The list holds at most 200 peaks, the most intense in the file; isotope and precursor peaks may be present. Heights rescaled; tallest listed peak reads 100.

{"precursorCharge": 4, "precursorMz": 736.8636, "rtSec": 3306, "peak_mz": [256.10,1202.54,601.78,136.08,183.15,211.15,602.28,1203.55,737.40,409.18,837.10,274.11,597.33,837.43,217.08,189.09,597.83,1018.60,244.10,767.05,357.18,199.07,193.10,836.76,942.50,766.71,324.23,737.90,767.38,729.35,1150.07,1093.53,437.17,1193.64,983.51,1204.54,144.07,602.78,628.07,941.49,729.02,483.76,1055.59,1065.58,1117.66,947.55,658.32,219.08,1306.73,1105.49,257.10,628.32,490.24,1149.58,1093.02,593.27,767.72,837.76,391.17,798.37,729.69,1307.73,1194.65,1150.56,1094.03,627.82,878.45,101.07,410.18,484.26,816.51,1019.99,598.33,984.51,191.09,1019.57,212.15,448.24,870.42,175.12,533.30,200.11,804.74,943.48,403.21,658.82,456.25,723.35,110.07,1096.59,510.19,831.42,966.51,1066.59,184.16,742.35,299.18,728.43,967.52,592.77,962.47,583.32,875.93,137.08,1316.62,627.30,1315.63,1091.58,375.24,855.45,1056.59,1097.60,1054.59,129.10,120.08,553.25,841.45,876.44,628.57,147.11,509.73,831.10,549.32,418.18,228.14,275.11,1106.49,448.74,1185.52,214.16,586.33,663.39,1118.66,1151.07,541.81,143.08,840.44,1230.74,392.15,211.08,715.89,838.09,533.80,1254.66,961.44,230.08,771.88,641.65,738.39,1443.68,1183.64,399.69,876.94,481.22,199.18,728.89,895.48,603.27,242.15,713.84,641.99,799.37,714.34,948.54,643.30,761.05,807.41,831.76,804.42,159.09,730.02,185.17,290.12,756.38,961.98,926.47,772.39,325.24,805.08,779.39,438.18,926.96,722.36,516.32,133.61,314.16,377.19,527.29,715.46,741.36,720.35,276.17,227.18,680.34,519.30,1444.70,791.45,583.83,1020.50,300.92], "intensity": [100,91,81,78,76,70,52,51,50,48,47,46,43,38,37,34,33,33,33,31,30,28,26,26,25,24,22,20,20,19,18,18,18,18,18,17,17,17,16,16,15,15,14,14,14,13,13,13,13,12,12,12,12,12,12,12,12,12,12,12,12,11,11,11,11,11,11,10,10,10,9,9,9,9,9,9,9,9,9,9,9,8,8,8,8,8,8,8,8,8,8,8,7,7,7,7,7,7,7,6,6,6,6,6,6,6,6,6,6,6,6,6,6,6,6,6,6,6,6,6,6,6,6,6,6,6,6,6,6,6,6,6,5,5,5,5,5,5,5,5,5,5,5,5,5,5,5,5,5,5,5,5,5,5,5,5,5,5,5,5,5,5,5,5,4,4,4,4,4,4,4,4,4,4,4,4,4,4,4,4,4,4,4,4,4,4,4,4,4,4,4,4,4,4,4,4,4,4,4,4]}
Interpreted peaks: 256.10 [b3-H2O]; 1202.54 [y12]; 601.78 [y12(2+)]; 136.08 [Imm-Y]; 183.15 [int PI-CO]; 211.15 [int PI]; 602.28 [y12(2+) M+1]; 1203.55 [y12 M+1]; 409.18 [a4]; 837.10 [y24(3+) M+1]; 274.11 [b3]; 837.43 [y24(3+) M+2]; 217.08 [b2]; 189.09 [a2]; 767.05 [y22(3+) M+1]; 199.07 [b2-H2O]; 836.76 [y24(3+)]; 766.71 [y22(3+)]; 324.23 [int PII]; 767.38 [y22(3+) M+2]; 729.35 [y21(3+) M+1]; 1093.53 [b10]; 437.17 [b4]; 983.51 [b19-H2O(2+)]; 1204.54 [y12 M+2]; 602.78 [y12(2+) M+2]; 729.02 [y21(3+)]; 658.32 [y13(2+)]; 1105.49 [y11]; 257.10 [b3-H2O M+1]; 490.24 [y5]; 1093.02 [y21(2+)]; 593.27 [y12-NH3(2+)]; 767.72 [y22(3+) M+3]; 837.76 [y24(3+) M+3]; 798.37 [y8]; 729.69 [y21(3+) M+2]; 101.07 [Imm-Q]; 410.18 [a4 M+1]; 212.15 [int PI M+1]; 175.12 [y1]; 804.74 [y23(3+) M+1]; 403.21 [y4]; 658.82 [y13(2+) M+1]; 110.07 [Imm-H]; 184.16 [int PI-CO M+1]; 299.18 [int AVQ]; 592.77 [y12-H2O(2+)]; 875.93 [y17(2+)]; 137.08 [Imm-Y M+1]; 627.30 [y6]; 1315.63 [y13]; 120.08 [Imm-F]; 553.25 [y11(2+)]; 876.44 [y17(2+) M+1]; 509.73 [y10(2+)]; 228.14 [int VQ]; 275.11 [b3 M+1]; 1106.49 [y11 M+1]; 1185.52 [y12-NH3]; 214.16 [int QI-CO]; 586.33 [int PIIFD]; 961.44 [y9]; 771.88 [y15(2+)]; 641.65 [y19(3+)]; 399.69 [y8(2+)]; 876.94 [y17(2+) M+2]; 481.22 [y9(2+)]; 199.18 [int II-CO]; 242.15 [int QI]; 713.84 [y14-NH3(2+)]; 641.99 [y19(3+) M+1]; 799.37 [y8 M+1]; 714.34 [y14-NH3(2+) M+1]; 807.41 [y16(2+)]; 804.42 [y23(3+)]; 730.02 [y21(3+) M+3]; 961.98 [y19(2+)]; 325.24 [int PII M+1]; 805.08 [y23(3+) M+2]; 438.18 [b4 M+1]; 314.16 [y6(2+)]; 227.18 [int II]
Proposed sequence: DTGYPIIFDATHAVQIPSGYGNHSGGNR
Certainty: 0.99
Precursor error: +12.0 ppm | Matched intensity: 58% | Bond coverage: 21 of 27 | Measured neutral mass: 2943.425 Da
Further peaks fit a co-eluting peptide: LGEHNIDVLEGNEQFINAAK (3+, m/z 737.72): 147.11 [y1]; 516.32 [y5]; 663.39 [y6]; 791.45 [y7]; 878.45 [b8]

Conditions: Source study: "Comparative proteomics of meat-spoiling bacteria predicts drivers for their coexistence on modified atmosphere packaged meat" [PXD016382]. Recorded for this sample: material: bacterial cells; medium: meat simulation medium; time: exponential growth phase. Peptides were generated by digestion with trypsin. Spectra were acquired by HCD fragmentation; the instrument was Q Exactive HF-X.